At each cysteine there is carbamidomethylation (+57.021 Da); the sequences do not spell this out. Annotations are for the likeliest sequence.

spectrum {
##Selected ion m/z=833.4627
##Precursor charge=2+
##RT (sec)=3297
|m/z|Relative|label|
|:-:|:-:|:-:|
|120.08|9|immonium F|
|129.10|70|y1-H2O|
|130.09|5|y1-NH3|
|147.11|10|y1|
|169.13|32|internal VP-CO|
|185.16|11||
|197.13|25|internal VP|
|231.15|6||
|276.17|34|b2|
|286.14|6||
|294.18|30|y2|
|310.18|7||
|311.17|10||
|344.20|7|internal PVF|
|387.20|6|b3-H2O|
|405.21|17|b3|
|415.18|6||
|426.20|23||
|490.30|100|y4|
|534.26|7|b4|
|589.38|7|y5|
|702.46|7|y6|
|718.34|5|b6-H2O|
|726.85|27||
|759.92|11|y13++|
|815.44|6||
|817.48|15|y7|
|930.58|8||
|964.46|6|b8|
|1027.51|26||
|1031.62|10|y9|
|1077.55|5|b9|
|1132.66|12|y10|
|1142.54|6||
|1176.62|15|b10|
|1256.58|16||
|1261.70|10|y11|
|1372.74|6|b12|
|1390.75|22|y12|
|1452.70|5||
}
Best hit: FKEETTIDLVPVFK - 0.99
Molecular formula: C79H124N16O23
Calculated monoisotopic mass: 1664.9025 Da
Bond coverage: 11 of 13
Protein match: Serpin domain-containing protein (PSYICH_LOCUS5974, A0A9P0CSX8)
Protein positions: 287-300
Taxon: Psylliodes chrysocephalus
Measured neutral mass: 1664.911 Da

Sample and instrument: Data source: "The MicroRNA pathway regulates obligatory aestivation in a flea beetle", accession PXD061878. This sample is of Psylliodes chrysocephalus origin. Sample details: material: whole body, adult females (pool of 4). The proteins were cleaved with trypsin. Fragmentation: HCD; instrument: Q Exactive.